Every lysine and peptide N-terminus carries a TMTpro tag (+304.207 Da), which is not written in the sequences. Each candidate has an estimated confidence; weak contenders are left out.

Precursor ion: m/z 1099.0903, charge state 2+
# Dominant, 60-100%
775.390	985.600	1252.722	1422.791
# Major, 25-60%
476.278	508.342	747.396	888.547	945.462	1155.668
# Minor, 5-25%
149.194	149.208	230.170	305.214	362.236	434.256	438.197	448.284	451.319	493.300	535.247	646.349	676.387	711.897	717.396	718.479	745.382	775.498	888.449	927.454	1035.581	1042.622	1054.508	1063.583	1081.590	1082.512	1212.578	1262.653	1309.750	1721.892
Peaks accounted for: 451.319 y1 +K; 508.342 y2 +G; 718.479 y4 +PI; 775.498 y5 +G; 888.547 y6 +P[+15.9949]; 985.600 y7 +P; 1042.622 y8 +G; 1155.668 y9 +P[+15.9949]; 1252.722 y10 +P; 1309.750 y11 +G; 1422.791 y12 +P[+15.9949]; 711.897 y12^2+; 1721.892 y15 +P[+15.9949]GE; 362.236 b1 +G; 476.278 b2 +N; 646.349 b4 +P[+15.9949]G; 775.390 b5 +E; 945.462 b7 +P[+15.9949]G; 1212.578 b10 +PP[+15.9949]G; 927.454 b7-H2O; 448.284 a2; 747.396 a5; 438.197 int. P[+15.9949]GPP[+15.9949]G; 535.247 int. P[+15.9949]GPP[+15.9949]GP; 305.214 intact tag
Top candidate: GNP[+15.9949]GEP[+15.9949]GPP[+15.9949]GPP[+15.9949]GPIGK
Estimated confidence: 75%
Measured neutral mass: 2196.166 Da

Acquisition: The sample under study is from Mus musculus. Experimental condition: strain: C57BL/6J; genotype: wild type; mixed in run: ages 6, 15, 24 and 30 months. Proteins were cut into peptides with trypsin. Tandem mass spectra were obtained on Orbitrap Fusion Lumos.